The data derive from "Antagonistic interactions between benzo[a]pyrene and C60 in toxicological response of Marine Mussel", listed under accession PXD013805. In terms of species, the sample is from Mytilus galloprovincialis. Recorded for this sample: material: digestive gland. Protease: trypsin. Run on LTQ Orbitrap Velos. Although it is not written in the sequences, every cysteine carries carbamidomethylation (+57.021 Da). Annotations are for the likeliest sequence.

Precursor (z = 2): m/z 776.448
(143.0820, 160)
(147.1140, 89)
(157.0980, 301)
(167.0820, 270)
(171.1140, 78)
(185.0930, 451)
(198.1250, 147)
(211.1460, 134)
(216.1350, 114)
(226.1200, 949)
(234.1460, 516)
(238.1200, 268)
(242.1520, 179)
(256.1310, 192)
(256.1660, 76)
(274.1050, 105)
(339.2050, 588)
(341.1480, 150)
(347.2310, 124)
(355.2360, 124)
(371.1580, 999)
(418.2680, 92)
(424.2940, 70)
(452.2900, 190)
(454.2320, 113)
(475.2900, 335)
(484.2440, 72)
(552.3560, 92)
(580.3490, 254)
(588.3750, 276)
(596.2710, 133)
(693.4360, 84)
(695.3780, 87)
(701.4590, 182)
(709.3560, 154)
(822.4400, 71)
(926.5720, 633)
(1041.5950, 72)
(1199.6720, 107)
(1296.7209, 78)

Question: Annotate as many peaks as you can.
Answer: 147.1140 y1, 234.1460 y2, 347.2310 y3, 418.2680 y4, 475.2900 y5, 588.3750 y6, 701.4590 y7, 926.5720 y9, 1041.5950 y10, 1199.6720 y12, 1296.7209 y13, 143.0820 b2, 256.1660 b3, 216.1350 y2-H2O, 238.1200 internal PSA-H2O, 242.1520 internal LGA, 256.1310 internal PSA, 274.1050 internal SAD, 339.2050 internal PQL, 341.1480 internal DPQ, 355.2360 internal QLL, 371.1580 internal PSAD, 452.2900 internal PQLL, 454.2320 internal DPQL, 580.3490 internal PQLLGA, 596.2710 internal PSADPQ

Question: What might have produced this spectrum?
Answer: AALPSADPQLLGAISK [secure]

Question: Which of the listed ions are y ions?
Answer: y1, y2, y3, y4, y5, y6, y7, y9, y10, y12 and y13.

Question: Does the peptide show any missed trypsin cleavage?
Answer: Zero.